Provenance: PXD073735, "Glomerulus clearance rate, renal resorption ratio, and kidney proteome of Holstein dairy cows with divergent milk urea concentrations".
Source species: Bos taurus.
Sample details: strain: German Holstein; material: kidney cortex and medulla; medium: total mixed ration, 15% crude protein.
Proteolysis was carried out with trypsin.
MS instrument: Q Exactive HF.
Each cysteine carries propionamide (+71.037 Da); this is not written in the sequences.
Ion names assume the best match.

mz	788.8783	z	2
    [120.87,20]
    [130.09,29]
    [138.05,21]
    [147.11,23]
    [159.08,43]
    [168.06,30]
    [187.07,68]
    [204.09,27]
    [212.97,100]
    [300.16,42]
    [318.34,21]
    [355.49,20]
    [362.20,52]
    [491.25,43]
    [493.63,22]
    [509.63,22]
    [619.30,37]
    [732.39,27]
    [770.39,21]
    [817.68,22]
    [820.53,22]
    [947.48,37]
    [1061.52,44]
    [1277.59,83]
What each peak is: 147.11 [y1 +K], 362.20 [y3 +SQ], 491.25 [y4 +E], 619.30 [y5 +Q], 732.39 [y6 +L], 947.48 [y8 +SQ], 1061.52 [y9 +N], 1277.59 [y11 +SE], 187.07 [b2 +DA], 300.16 [b3 +L], 130.09 [y1-NH3], 159.08 [a2]
ID: DALSENSQLQESQK
Match probability: 99%
Molecular formula: C63H105N19O28; Monoisotopic mass: 1575.7376 Da; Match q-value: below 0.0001; Stretches of unproven order: D1-A2, S4-E5, S7-Q8, S12-Q13